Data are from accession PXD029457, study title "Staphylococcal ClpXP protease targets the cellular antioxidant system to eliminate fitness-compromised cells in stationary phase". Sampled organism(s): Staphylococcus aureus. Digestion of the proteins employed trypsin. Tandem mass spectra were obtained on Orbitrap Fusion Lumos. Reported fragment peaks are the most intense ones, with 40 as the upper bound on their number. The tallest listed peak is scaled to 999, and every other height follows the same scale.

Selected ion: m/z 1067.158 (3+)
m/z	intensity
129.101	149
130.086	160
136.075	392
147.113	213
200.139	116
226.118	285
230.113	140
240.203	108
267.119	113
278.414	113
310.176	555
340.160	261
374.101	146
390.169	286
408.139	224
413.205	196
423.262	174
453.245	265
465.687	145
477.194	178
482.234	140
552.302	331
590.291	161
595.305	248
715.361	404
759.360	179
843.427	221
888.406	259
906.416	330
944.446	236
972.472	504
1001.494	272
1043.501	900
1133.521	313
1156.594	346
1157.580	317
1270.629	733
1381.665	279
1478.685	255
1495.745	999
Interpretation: QTVTSLM[+15.9949]EIMYEDM[+15.9949]PQNLAEQYEIYK
Certainty: 85%
Other contenders: QTVTSLM[+15.9949]EIM[+15.9949]YEDMPQNLAEQYEIYK (confidence 15%)
Same sequence; the site is what is uncertain.
Calculated mass: 3198.4447 Da; Intensity explained: 80%; From protein: Pyruvate dehydrogenase E1 component subunit alpha (pdhA, P60089); Protein positions: 340-365; Precursor neutral mass: 3198.452 Da; Stretches of unproven order: Q1-T2, V3-E8, I9-M14, P15-Q16
Fragment annotation (best match): 129.101 y1-H2O, 130.086 y1-NH3, 136.075 imm Y, 147.113 y1, 226.118 int(PQ), 230.113 b2, 310.176 y2, 340.160 int(PQN), 390.169 int(LM[+15.9949]E), 408.139 int(YED), 413.205 b4-NH3, 423.262 y3, 453.245 int(PQNL), 552.302 y4, 715.361 y5, 759.360 b7-H2O, 843.427 y6, 888.406 b8-H2O, 906.416 b8, 972.472 y7, 1001.494 b9-H2O, 1043.501 y8, 1133.521 b10-NH3, 1156.594 y9, 1270.629 y10, 1381.665 y11-NH3, 1495.745 y12